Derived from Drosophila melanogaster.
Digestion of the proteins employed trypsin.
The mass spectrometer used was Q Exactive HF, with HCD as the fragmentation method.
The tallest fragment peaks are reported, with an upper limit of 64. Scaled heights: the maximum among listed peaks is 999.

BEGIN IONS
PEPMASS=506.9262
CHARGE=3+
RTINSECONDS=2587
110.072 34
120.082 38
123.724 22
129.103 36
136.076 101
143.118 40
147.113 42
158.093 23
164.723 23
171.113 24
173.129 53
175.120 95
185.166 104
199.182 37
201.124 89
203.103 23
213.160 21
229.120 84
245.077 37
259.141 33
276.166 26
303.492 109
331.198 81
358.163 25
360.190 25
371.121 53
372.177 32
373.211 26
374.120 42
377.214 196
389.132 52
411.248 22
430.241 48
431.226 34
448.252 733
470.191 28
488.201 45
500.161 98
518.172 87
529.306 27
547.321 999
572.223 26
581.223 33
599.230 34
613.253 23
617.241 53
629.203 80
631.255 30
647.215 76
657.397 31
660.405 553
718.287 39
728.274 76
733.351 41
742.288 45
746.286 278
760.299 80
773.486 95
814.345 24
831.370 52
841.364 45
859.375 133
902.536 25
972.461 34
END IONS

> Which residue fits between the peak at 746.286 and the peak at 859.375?
They sit 113.089 apart, and that matches leucine or isoleucine (L/I) (residue mass 113.084).

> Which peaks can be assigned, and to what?
143.118 internal-VA-CO, 158.093 y1-NH3, 171.113 internal-VA, 175.120 y1, 185.166 internal-IV-CO, 201.124 a2, 203.103 internal-TT, 213.160 internal-IV, 229.120 b2, 245.077 internal-DE, 259.141 y2-NH3, 276.166 y2, 360.190 y3-NH3, 372.177 internal-EEI, 373.211 internal-VATT, 374.120 internal-DEE, 377.214 y3, 389.132 internal-EGSD, 430.241 y4-H2O, 431.226 y4-NH3, 448.252 y4, 470.191 b5-H2O, 488.201 b5, 529.306 y5-H2O, 547.321 y5, 599.230 b6-H2O, 617.241 b6, 660.405 y6, 718.287 a7, 728.274 b7-H2O, 746.286 b7, 773.486 y7, 831.370 a8, 841.364 b8-H2O, 859.375 b8, 902.536 y8, 972.461 b9

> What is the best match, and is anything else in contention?
VEGSDEEIIVATTR
Reliability: almost certain

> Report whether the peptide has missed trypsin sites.
It has none.

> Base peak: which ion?
m/z 547.321 represents y5, namely the last 5 residues (VATTR), charge 1+.